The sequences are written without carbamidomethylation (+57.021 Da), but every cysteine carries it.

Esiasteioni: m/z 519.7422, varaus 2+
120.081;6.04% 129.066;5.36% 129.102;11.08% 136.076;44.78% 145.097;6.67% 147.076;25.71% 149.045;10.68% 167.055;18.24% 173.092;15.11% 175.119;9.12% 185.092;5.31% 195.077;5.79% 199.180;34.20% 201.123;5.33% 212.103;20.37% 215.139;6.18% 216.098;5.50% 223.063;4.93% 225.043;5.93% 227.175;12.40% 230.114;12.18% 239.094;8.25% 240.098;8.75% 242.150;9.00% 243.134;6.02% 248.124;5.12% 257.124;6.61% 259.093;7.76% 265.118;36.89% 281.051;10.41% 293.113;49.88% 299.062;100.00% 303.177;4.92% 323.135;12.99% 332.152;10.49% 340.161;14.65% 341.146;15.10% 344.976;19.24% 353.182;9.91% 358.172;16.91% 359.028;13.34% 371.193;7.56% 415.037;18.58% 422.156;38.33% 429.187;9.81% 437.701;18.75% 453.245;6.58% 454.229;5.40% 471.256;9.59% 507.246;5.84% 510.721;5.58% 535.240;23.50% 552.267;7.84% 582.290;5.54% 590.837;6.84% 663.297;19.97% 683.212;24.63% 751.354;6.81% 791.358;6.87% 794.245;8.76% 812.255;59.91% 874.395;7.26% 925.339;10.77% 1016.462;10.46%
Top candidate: YEELQQTAG, probability 0.99
Modified residues: none
Chemical formula: C44H67N11O18
Calculated monoisotopic mass: 1037.4666 Da
Precursor mass error: +3.2 ppm
Cleavages seen: 6 of 8
From protein: Keratin, type II cytoskeletal 5 (KRT5, P13647)
Species: Homo sapiens
Precursor neutral mass: 1037.470 Da
Cleavage: one end was not made by the enzyme
Peaks accounted for:
120.081;6.04% [unknown] 129.066;5.36% [y2-H2O] 129.102;11.08% [unknown] 136.076;44.78% [imm. Y] 145.097;6.67% [unknown] 147.076;25.71% [y2] 149.045;10.68% [unknown] 167.055;18.24% [unknown] 173.092;15.11% [unknown] 175.119;9.12% [unknown] 185.092;5.31% [unknown] 195.077;5.79% [unknown] 199.180;34.20% [unknown] 201.123;5.33% [unknown] 212.103;20.37% [unknown] 215.139;6.18% [unknown] 216.098;5.50% [unknown] 223.063;4.93% [unknown] 225.043;5.93% [unknown] 227.175;12.40% [unknown] 230.114;12.18% [y3-H2O] 239.094;8.25% [unknown] 240.098;8.75% [unknown] 242.150;9.00% [unknown] 243.134;6.02% [unknown] 248.124;5.12% [y3] 257.124;6.61% [unknown] 259.093;7.76% [unknown] 265.118;36.89% [a2] 281.051;10.41% [unknown] 293.113;49.88% [b2] 299.062;100.00% [unknown] 303.177;4.92% [unknown] 323.135;12.99% [unknown] 332.152;10.49% [unknown] 340.161;14.65% [unknown] 341.146;15.10% [unknown] 344.976;19.24% [unknown] 353.182;9.91% [int(ELQ-H2O)] 358.172;16.91% [y4-H2O] 359.028;13.34% [unknown] 371.193;7.56% [int(ELQ)] 415.037;18.58% [unknown] 422.156;38.33% [b3] 429.187;9.81% [unknown] 437.701;18.75% [unknown] 453.245;6.58% [unknown] 454.229;5.40% [unknown] 471.256;9.59% [int(LQQT)] 507.246;5.84% [a4] 510.721;5.58% [unknown] 535.240;23.50% [b4] 552.267;7.84% [unknown] 582.290;5.54% [unknown] 590.837;6.84% [unknown] 663.297;19.97% [b5] 683.212;24.63% [unknown] 751.354;6.81% [unknown] 791.358;6.87% [b6] 794.245;8.76% [unknown] 812.255;59.91% [unknown] 874.395;7.26% [b7-H2O] 925.339;10.77% [unknown] 1016.462;10.46% [unknown]

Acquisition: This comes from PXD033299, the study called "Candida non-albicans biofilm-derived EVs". The biological source of the sample is Lodderomyces parapsilosis CDC317. The sample: strain: CDC 317 (ATCC MYA-4646); material: biofilm-derived extracellular vesicles; medium: RPMI 1640; time: 48 h biofilm; setting: biofilm in roller bottles, 37 °C. The digestion used trypsin. The mass spectrometer was Q Exactive.